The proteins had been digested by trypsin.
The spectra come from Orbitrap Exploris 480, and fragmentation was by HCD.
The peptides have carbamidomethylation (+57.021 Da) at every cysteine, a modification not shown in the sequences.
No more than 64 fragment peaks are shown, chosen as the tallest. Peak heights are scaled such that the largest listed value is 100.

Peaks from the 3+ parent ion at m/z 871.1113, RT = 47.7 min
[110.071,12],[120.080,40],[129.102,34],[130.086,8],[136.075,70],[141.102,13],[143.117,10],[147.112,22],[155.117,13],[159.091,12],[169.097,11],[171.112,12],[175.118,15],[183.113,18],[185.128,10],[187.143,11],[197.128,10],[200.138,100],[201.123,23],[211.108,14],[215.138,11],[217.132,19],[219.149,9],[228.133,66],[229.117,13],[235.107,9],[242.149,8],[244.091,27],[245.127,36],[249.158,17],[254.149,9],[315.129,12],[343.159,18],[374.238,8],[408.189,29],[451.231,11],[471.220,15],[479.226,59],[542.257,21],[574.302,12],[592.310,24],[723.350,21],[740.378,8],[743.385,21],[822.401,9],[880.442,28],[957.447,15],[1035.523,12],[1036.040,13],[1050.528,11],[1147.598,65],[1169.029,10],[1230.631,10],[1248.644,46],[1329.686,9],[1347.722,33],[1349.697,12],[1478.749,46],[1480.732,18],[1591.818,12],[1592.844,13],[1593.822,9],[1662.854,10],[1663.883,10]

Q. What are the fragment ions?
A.
imm. H	110.07
imm. F	120.08
y1-H2O	129.10
y1-NH3	130.09
imm. Y	136.08
internal-AP-CO	141.10
internal-AV-CO	143.12
y1	147.11
internal-AP	169.10
internal-AV	171.11
internal-VT-H2O	183.11
internal-AI	185.13
a2	200.14
internal-VT	201.12
b2-NH3	211.11
internal-PF-CO	217.13
b2	228.13
internal-LD	229.12
internal-YA	235.11
internal-DQ	244.09
internal-PF	245.13
internal-DQA	315.13
b3	343.16
y4	374.24
internal-PFY	408.19
b4	471.22
internal-APFY	479.23
b5	542.26
y11++	574.30
internal-PFYAI	592.31
internal-PFYAIM	723.35
y7	743.39
y8	880.44
y19++	1035.52
y11	1147.60
y12-H2O	1230.63
y12	1248.64
y13-H2O	1329.69
y13	1347.72
y14	1478.75
y15	1591.82
y16	1662.85

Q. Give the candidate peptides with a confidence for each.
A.
  NLDQAPFYAIMVTPAVHHTMGGIK	0.99

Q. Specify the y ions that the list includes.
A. y1, y4, y7, y8, y11, y12, y13, y14, y15, y16 and y19.

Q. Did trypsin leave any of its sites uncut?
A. No missed cleavages.

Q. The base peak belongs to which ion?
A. m/z 200.138 represents a2, namely the first 2 residues (NL), charge 1+, minus CO.